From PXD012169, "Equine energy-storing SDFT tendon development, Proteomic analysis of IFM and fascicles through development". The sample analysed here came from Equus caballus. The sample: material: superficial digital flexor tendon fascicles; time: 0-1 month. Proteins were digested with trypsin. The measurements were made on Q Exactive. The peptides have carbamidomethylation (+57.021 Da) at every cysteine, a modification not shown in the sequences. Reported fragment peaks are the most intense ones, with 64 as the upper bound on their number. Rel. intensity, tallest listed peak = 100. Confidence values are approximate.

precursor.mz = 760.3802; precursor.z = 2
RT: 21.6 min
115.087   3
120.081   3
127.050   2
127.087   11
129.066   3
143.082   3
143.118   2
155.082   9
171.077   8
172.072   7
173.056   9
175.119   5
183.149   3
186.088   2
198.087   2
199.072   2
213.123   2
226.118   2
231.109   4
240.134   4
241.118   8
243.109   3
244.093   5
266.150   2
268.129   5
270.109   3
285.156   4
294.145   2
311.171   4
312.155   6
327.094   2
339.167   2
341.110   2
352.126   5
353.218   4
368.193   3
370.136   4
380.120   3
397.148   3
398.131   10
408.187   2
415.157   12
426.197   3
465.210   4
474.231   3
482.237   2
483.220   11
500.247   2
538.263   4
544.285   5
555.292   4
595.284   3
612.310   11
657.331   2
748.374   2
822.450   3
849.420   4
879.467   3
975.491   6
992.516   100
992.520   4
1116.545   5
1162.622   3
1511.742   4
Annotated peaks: 992.516 y10, 415.157 b5, 127.087 internal-GP-CO, 612.310 y6, 398.131 b5-NH3, 173.056 b2, 155.082 internal-GP, 171.077 internal-P(+15.99)G, 172.072 internal-NG, 975.491 y10-NH3, 244.093 b3, 268.129 internal-P(+15.99)GP, 175.119 y1, 285.156 internal-NGI, 555.292 y5, 538.263 y5-NH3, 243.109 internal-GAN, 397.148 b5-H2O, 595.284 y6-NH3, 822.450 y8, 129.066 internal-GA, 1162.622 y12, 879.467 y9, 143.082 internal-P(+15.99)G-CO, 186.088 internal-AN, 341.110 b4-NH3
Peptide call: DGANGIP(+15.99)GPIGP(+15.99)P(+15.99)GPR
Reliability: less likely
Lower-ranked matches: DGANGIP(+15.99)GPIGPP(+15.99)GP(+15.99)R [less likely]
Observed mass: 1518.746 Da